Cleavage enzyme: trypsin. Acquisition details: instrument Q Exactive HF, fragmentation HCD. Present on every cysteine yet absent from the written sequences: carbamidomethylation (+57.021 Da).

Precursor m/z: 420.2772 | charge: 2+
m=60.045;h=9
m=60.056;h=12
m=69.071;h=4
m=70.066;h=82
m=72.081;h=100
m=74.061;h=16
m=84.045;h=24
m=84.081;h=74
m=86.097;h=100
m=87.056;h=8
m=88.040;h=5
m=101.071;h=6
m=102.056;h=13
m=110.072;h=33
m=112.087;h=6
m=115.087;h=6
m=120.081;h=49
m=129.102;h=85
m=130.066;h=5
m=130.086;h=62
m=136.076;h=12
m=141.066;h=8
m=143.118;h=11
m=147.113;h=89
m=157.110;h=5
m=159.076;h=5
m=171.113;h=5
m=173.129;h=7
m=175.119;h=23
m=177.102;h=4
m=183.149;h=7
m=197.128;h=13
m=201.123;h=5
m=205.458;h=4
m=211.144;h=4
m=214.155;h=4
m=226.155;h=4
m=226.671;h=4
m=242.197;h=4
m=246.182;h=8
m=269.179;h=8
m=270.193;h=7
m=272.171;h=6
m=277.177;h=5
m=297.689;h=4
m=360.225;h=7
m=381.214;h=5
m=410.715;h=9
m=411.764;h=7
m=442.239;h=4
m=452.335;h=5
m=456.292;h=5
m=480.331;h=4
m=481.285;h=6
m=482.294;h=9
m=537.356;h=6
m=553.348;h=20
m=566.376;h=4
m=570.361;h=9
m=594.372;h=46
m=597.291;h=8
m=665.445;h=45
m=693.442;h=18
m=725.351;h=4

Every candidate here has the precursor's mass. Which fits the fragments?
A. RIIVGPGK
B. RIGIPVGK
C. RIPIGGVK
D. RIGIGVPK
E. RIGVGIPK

Final answer: C, RIPIGGVK.

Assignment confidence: 99%
Annotated peaks:
mz,ion
70.066,immonium P
72.081,immonium V
84.081,immonium K-17
86.097,immonium L/I
112.087,immonium R-17
129.102,y1-18
130.086,y1-17
143.118,int IG-28
147.113,y1
171.113,int IG
183.149,int IP-28
211.144,int IP
242.197,a2
246.182,y2
269.179,b5^2
270.193,b2
297.689,b6^2
360.225,y4
411.764,precursor-17^2
452.335,a4
480.331,b4
537.356,b5
566.376,a6
570.361,y6
594.372,b6
665.445,a7
693.442,b7